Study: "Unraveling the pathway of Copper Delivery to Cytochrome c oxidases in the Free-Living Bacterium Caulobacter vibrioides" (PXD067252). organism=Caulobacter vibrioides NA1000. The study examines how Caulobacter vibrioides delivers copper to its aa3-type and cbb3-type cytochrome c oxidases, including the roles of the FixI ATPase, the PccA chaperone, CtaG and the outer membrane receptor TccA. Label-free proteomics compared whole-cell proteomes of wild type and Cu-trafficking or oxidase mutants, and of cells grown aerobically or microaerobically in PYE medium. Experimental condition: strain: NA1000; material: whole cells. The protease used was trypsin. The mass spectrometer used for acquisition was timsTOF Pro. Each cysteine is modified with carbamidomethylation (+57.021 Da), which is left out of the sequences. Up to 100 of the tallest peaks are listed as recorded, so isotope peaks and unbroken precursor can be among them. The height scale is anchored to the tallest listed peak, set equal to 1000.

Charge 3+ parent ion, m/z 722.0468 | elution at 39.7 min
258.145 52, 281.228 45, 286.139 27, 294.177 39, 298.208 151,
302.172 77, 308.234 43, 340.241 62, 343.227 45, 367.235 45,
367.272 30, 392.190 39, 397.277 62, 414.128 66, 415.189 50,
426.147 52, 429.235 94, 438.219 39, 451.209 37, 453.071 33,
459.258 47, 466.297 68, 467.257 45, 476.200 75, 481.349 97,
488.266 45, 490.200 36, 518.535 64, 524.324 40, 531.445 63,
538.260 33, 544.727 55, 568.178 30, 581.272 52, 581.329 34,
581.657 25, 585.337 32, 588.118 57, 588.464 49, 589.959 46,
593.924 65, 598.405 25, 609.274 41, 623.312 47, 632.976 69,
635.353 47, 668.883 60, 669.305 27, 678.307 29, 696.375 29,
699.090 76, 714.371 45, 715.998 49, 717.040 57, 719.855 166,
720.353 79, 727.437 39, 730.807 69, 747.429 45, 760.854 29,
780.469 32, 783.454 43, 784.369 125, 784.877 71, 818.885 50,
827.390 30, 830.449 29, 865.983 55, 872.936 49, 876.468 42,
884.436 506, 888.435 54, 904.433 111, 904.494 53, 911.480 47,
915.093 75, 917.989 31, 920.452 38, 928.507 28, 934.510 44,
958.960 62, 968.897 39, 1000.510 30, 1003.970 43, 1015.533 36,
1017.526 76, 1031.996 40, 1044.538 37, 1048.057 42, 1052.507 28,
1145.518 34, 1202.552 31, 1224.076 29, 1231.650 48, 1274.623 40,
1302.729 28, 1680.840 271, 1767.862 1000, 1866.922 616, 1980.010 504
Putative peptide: ALIVSLEGGYRPEIEQDFK
Confidence: highly likely
Precursor error: -1.2 ppm; Share of listed intensity explained: 50%; Bond coverage: 8 of 18; Source protein: Undecaprenyl-phosphomannose:protein mannosyltransferase (CCNA_00209, A0A0H3C413); Location: 458-476; Neutral mass: 2163.119 Da
Fragment assignments:
294.177	y2 +FK
719.855	y12++
784.369	y13++ +E
1680.840	y14 +L
1767.862	y15 +S
884.436	y15++
1866.922	y16 +V
1980.010	y17 +I
298.208	b3 +ALI
397.277	b4 +V
783.454	b8
466.297	b5-H2O
1000.510	b18-H2O++
429.235	internal VSLE
720.353	y12++ 13C
784.877	y13++ 13C